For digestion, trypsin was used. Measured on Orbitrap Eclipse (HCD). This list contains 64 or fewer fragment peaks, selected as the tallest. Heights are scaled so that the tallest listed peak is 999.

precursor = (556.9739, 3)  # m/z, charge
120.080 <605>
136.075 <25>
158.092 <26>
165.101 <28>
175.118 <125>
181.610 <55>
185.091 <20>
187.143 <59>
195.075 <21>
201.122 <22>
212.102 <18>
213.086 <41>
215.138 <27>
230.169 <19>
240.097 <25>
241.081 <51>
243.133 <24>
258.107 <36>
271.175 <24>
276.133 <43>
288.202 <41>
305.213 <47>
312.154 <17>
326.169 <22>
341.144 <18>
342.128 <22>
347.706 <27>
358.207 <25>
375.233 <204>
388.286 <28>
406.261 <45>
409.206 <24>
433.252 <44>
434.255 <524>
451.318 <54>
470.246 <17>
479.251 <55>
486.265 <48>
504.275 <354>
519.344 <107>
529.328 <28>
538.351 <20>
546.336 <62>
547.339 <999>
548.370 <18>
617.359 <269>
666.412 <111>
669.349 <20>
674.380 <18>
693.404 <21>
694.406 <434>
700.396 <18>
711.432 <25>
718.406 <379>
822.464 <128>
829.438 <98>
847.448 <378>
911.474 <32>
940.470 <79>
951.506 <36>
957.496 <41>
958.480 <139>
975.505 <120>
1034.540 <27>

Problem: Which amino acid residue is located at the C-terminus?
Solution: It is arginine (R).

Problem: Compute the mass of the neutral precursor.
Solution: Multiplying (m/z − 1.00728) by 3 gives a neutral mass of 1667.900 Da.

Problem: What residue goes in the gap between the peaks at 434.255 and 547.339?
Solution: The match is leucine or isoleucine (L/I): gap 113.084, residue mass 113.084.

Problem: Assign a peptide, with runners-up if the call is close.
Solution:
- [+304.2071]-ELFQETLESLR | secure, 99%

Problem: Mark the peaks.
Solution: 120.08: imm(F), 158.09: y1-NH3, 175.12: y1, 187.14: int. TL-CO, 201.12: int. SL, 215.14: int. TL, 240.10: int. QE-H2O, 243.13: int. LE, 258.11: int. QE, 271.18: y2-NH3, 276.13: int. FQ, 288.20: y2, 305.21: intact tag, 358.21: y3-NH3, 375.23: y3, 406.26: a1, 434.26: b1, 479.25: y8-H2O++, 486.27: y4-H2O, 504.28: y4, 519.34: a2, 529.33: b2-H2O, 547.34: b2, 617.36: y5, 666.41: a3, 694.41: b3, 700.40: y6-H2O, 718.41: y6, 822.46: b4, 829.44: y7-H2O, 847.45: y7, 951.51: b5, 957.50: y8-H2O, 958.48: y8-NH3, 975.51: y8, 1034.54: b6-H2O